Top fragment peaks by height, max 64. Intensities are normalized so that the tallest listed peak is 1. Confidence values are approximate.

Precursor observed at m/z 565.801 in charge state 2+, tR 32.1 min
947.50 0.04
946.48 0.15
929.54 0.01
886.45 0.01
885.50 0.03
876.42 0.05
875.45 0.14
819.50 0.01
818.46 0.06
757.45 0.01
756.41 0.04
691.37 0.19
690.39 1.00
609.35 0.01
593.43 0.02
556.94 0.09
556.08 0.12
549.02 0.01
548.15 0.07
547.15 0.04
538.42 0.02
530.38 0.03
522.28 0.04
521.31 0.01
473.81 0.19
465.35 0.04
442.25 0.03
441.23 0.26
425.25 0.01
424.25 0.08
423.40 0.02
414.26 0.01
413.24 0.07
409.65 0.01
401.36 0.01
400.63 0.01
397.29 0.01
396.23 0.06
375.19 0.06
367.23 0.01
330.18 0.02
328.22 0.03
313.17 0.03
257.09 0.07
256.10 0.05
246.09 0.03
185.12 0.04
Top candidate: ALAGQPAFEAR (prob. 0.99)
Modified residues: none | Calculated monoisotopic mass: 1129.5880 Da | Share of listed intensity explained: 79% | Cleavages seen: 8 of 10 | Precursor neutral mass: 1129.587 Da
Annotation:
246.09,y2
375.19,y3
522.28,y4
690.39,y6
818.46,y7
875.45,y8
946.48,y9
473.81,y9++
530.38,y10++
185.12,b2
256.10,b3
313.17,b4
441.23,b5
609.35,b7
756.41,b8
885.50,b9
424.25,b5-NH3
413.24,a5
425.25,b5-NH3 M+1
442.25,b5 M+1
691.37,y6 M+1
757.45,b8 M+1
819.50,y7 M+1
876.42,y8 M+1
886.45,b9 M+1
947.50,y9 M+1

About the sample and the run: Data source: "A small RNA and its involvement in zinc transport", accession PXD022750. The biological material was derived from Haloferax volcanii. Sample details: strain: H66; genotype: wild type; material: cells; extract: cytosolic fraction; medium: Hv-Ca medium with uracil; time: exponential phase (OD650 0.6-0.74). Proteolysis was carried out with trypsin. Instrument used: LTQ Orbitrap Velos. Fragmentation used: CID. Fragment masses are of low resolution, good to about 0.5 m/z.